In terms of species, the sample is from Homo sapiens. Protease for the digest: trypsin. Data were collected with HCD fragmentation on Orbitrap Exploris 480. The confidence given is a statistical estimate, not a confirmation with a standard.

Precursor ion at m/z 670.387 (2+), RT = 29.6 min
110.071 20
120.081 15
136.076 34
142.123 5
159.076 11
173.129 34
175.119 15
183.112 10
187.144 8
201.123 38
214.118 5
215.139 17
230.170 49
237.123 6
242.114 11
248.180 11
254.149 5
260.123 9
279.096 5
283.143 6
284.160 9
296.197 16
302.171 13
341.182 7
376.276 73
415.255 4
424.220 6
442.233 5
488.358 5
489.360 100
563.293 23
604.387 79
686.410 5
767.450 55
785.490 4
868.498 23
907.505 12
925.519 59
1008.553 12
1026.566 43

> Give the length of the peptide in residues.
A total of 10 residues.

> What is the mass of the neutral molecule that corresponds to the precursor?
In daltons, 1338.759, from (m/z − 1.00728) × 2.

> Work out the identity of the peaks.
imm Y (136.076), internal TG (159.076), a2 (173.129), b2-18 (183.112), internal IT-28 (187.144), b2 (201.123), internal IT (215.139), whole tag (230.170), internal TGT-18 (242.114), internal TGT (260.123), internal YD (279.096), internal SIT-18 (284.160), b3-18 (296.197), internal SIT (302.171), y1 (376.276), b4 (415.255), y2 (489.360), y3 (604.387), y4 (767.450), y5 (868.498), y6-18 (907.505), y6 (925.519), y7-18 (1008.553), y7 (1026.566)

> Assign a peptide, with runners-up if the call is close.
LSITGTYDLK[+229.1629] 0.99

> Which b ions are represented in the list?
b2 and b4.

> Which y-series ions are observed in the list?
y1, y2, y3, y4, y5, y6 and y7.

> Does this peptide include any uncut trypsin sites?
No.